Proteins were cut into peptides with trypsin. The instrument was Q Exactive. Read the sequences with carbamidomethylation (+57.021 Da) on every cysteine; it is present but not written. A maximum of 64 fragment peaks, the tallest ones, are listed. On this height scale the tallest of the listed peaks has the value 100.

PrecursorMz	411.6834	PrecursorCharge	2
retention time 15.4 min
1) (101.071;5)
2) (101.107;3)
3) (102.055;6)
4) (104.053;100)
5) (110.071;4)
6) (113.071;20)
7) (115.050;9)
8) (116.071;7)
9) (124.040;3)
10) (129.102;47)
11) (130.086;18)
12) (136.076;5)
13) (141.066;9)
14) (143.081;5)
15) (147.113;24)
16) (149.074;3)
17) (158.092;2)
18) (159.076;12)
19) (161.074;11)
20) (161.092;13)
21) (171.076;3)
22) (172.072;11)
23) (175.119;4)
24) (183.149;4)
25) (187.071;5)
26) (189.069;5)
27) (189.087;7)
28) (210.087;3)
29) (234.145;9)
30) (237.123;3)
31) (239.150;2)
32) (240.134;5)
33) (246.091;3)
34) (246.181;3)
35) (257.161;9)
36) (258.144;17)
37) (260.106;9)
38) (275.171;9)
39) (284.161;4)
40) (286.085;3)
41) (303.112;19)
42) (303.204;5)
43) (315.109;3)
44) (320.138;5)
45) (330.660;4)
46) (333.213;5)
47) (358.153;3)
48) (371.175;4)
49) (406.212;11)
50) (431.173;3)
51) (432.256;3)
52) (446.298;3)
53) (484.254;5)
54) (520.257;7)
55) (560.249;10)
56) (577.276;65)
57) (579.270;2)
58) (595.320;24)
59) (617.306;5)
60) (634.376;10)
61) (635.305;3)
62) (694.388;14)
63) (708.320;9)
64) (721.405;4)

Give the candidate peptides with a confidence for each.
- GGMGNMQK 99%

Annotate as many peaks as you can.
147.11 (y1), 275.17 (y2), 406.21 (y3), 520.26 (y4), 577.28 (y5), 708.32 (y6), 115.05 (b2), 246.09 (b3), 303.11 (b4), 129.10 (y1-H2O), 130.09 (y1-NH3), 257.16 (y2-H2O), 258.14 (y2-NH3), 560.25 (y5-NH3), 161.07 (internal-GM-CO), 172.07 (internal-GN), 189.07 (internal-GM), 260.11 (internal-MQ), 431.17 (internal-GNMQ), 101.07 (immonium Q), 101.11 (immonium K), 104.05 (immonium M)

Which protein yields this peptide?
Nucleoid-associated protein BKP66_19455 (BKP66_19455, A0A9Q3LLM4), residues 3 to 10.